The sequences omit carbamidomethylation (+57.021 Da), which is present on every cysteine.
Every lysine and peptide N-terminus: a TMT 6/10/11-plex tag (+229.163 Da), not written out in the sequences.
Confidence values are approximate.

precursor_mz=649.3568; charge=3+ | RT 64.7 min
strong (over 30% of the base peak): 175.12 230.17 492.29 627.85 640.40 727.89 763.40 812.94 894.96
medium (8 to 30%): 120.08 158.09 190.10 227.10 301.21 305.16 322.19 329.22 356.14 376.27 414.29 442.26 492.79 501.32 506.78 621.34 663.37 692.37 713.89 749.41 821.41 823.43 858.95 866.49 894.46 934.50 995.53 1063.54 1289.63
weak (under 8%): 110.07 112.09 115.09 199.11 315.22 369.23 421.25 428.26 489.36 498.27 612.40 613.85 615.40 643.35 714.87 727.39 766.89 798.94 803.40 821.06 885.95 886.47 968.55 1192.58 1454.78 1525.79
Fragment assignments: y1 +R 175.12, y2 +F 322.19, y3 +V 421.25, y4 +A 492.29, y5 +E 621.34, y6 +A 692.37, y7 +E 821.41, y8 +L 934.50, y9 +E 1063.54, y10 +E 1192.58, y11 +P 1289.63, y13²⁺ +SR 766.89, y14²⁺ +L 823.43, b1 +A 301.21, b2 +L 414.29, b3 +S 501.32, b4²⁺ +R 329.22, b6²⁺ +PE 442.26, b7²⁺ +E 506.78, b9²⁺ +LE 627.85, b10²⁺ +A 663.37, b11²⁺ +E 727.89, b12 +A 1525.79, b12²⁺ 763.40, b13²⁺ +V 812.94, b14²⁺ +F 886.47, y1-NH3 158.09, y2-NH3 305.16, y7-H2O 803.40, b4-NH3 640.40, b5-NH3²⁺ 369.23, b6-NH3 866.49, b7-NH3 995.53, b7-NH3²⁺ 498.27, parent-H2O³⁺ 643.35, int. PE-CO 199.11, int. PE 227.10, int. PEE 356.14, immonium R-NH3 112.09, immonium F 120.08, tag ion 230.17
Interpretation: ALSRPEELEAEAVFR
Estimated probability: 99%
Close rivals: none
Calculated monoisotopic mass: 1945.0472 Da
Precursor mass error: +0.7 ppm
Intensity explained: 75%
Bond coverage: 14 of 14
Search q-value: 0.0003
Measured neutral mass: 1945.049 Da
Termini: one end was not made by the enzyme
Order not shown by the fragments: none

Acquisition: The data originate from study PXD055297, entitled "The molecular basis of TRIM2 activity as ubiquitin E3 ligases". Species in the dataset: Homo sapiens and Mus musculus. Sample conditions: method: TMT isobaric labelling, high pH reversed-phase fractionation, nanoLC-MS/MS DDA; fraction: fraction 11. The peptides come from proteins digested with trypsin. Precursor fragmentation: HCD.